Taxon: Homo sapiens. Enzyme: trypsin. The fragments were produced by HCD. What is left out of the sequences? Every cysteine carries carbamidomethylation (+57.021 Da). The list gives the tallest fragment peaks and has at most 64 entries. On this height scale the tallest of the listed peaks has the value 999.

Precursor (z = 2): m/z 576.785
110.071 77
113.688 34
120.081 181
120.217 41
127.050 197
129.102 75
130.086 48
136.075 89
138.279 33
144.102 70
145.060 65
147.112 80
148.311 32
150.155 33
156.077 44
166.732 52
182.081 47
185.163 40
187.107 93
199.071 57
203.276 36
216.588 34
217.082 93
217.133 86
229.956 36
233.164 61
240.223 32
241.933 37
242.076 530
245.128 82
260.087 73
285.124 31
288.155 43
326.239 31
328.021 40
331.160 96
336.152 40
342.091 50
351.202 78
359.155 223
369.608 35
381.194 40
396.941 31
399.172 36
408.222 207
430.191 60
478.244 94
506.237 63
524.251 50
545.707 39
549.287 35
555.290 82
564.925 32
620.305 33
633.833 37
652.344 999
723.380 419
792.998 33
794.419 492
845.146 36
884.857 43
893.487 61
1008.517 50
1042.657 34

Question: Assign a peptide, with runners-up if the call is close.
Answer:
#1 (+43.01)-TDVAAPFGGFK - 0.99

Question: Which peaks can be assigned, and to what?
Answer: y1 = 147.112 | y3 = 351.202 | y4 = 408.222 | y5 = 555.290 | y6 = 652.344 | y7 = 723.380 | y8 = 794.419 | y9 = 893.487 | y10 = 1008.517 | b1 = 145.060 | b2 = 260.087 | b3 = 359.155 | b4 = 430.191 | y1-18 = 129.102 | y1-17 = 130.086 | b2-18 = 242.076 | a3 = 331.160 | internal PF-28 = 217.133 | internal PF = 245.128 | internal PFGGF = 506.237 | immonium F = 120.081

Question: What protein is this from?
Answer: Cytosolic 10-formyltetrahydrofolate dehydrogenase (ALDH1L1, O75891), residues 866 to 876.

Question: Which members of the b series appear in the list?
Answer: b1, b2, b3 and b4.

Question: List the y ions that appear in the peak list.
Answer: y1, y3, y4, y5, y6, y7, y8, y9 and y10.

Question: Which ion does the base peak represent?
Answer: The annotation at m/z 652.344 is y6, which stands for the last 6 residues (PFGGFK), charge 1+.